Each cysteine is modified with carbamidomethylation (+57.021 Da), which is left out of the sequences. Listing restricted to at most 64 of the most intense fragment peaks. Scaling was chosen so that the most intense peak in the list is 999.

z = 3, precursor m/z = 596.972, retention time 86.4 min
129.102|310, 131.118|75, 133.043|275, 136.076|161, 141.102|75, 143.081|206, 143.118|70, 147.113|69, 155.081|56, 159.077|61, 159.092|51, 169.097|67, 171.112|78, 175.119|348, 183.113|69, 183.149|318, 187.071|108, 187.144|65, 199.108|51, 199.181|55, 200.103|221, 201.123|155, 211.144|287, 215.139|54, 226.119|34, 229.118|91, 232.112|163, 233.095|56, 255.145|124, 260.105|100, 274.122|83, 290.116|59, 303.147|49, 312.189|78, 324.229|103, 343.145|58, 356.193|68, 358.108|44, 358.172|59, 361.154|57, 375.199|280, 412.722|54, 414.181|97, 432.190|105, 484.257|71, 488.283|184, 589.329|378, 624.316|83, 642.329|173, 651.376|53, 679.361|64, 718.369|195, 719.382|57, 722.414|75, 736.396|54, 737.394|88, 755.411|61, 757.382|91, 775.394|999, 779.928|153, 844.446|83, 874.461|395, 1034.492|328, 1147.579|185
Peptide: AAGMTPIICVGETLAER (99%)
Modifications: only the fixed ones
Calculated monoisotopic mass: 1787.8910 Da
Intensity explained: 75%
Backbone bonds with an ion: 12 of 16
Protein's organism: Myxococcus xanthus
Neutral mass: 1787.894 Da
Identified fragments:
- imm(C(cam)), 133.043
- b2+, 143.081
- int(GE-CO), 159.077
- int(TP-CO), 171.112
- y1+, 175.119
- int(PI-CO), 183.149
- int(GE), 187.071
- int(TL-CO), 187.144
- int(TP), 199.108
- b3+, 200.103
- int(PI), 211.144
- int(TL), 215.139
- int(CV-CO), 232.112
- int(MT), 233.095
- int(CV), 260.105
- int(IC), 274.122
- int(GMT), 290.116
- int(TPI), 312.189
- int(PII), 324.229
- y3-NH3+, 358.172
- int(AGMT), 361.154
- y3+, 375.199
- b5-H2O+, 414.181
- b5+, 432.190
- int(PIIC), 484.257
- y4+, 488.283
- y5+, 589.329
- b7-H2O+, 624.316
- b7+, 642.329
- y12++, 679.361
- y6+, 718.369
- b8-H2O+, 737.394
- b8+, 755.411
- y7-H2O+, 757.382
- y7+, 775.394
- y8+, 874.461
- y9+, 1034.492
- y10+, 1147.579

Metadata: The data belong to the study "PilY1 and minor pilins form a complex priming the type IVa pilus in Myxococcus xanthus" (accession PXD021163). The sample was taken from Myxococcus xanthus DK 1622. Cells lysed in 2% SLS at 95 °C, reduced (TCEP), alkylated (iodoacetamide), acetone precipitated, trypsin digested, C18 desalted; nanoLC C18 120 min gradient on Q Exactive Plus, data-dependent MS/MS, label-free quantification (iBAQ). The sample: strain: DK1622 derivative. Proteins were proteolysed with trypsin.